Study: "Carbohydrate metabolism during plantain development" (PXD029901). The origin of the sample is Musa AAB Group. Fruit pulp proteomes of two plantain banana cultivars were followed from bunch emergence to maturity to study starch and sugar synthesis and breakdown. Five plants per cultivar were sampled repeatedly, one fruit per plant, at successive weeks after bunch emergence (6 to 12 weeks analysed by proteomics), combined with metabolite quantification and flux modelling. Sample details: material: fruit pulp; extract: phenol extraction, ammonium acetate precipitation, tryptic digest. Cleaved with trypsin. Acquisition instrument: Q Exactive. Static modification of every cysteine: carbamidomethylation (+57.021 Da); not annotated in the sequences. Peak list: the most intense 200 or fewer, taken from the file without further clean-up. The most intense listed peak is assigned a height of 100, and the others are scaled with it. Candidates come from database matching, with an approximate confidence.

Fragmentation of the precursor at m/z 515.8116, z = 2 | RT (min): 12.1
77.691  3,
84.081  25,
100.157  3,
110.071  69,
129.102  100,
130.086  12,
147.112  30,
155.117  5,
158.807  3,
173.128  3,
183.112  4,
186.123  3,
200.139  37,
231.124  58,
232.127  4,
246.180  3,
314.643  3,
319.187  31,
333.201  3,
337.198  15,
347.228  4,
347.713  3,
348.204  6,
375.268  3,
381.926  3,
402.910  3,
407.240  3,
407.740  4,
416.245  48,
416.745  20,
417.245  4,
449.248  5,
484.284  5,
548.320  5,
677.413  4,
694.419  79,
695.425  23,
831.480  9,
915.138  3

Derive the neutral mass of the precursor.
It comes to 1029.609 Da, via (m/z − 1.00728) × 2.

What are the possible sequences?
AKHPLHTVK
Estimated confidence: very strong, 99%

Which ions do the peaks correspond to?
147.112: y1; 246.180: y2; 347.228: y3; 484.284: y4; 694.419: y6; 347.713: y6++; 831.480: y7; 416.245: y7++; 200.139: b2; 337.198: b3; 129.102: y1-H2O; 130.086: y1-NH3; 407.240: y7-H2O++; 183.112: b2-NH3; 319.187: b3-H2O; 348.204: internal HPL; 449.248: internal PLHT; 548.320: internal PLHTV; 84.081: immonium K-NH3; 110.071: immonium H; 416.745: y7++ M+1; 417.245: y7++ M+2; 695.425: y6 M+1

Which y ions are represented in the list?
y1, y2, y3, y4, y6 and y7.